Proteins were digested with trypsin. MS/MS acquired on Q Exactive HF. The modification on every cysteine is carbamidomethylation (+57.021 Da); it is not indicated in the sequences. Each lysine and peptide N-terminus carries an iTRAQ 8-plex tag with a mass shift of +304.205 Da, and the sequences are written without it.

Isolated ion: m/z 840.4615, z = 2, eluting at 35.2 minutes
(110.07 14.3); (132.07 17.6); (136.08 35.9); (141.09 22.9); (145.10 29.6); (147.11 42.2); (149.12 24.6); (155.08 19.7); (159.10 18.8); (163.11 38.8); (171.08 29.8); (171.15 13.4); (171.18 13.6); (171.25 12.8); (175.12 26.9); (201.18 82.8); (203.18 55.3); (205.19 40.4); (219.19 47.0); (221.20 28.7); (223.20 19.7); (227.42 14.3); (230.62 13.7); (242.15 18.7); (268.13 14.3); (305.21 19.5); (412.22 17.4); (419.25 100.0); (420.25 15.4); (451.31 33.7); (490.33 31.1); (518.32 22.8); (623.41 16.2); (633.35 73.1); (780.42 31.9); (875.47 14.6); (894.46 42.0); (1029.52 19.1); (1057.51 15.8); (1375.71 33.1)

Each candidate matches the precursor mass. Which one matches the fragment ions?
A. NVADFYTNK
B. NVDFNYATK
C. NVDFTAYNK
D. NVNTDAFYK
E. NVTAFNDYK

The peptide is NVDFNYATK (B). A count of matched b and y ions gives 3 for A, 8 for B, 5 for C, 3 for D and 3 for E.

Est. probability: 0.99
What each peak is: 136.08 (Y immonium); 305.21 (tag ion); 419.25 (b1); 451.31 (y1); 490.33 (a2); 518.32 (b2); 623.41 (y3); 633.35 (b3); 780.42 (b4); 894.46 (b5); 1057.51 (b6)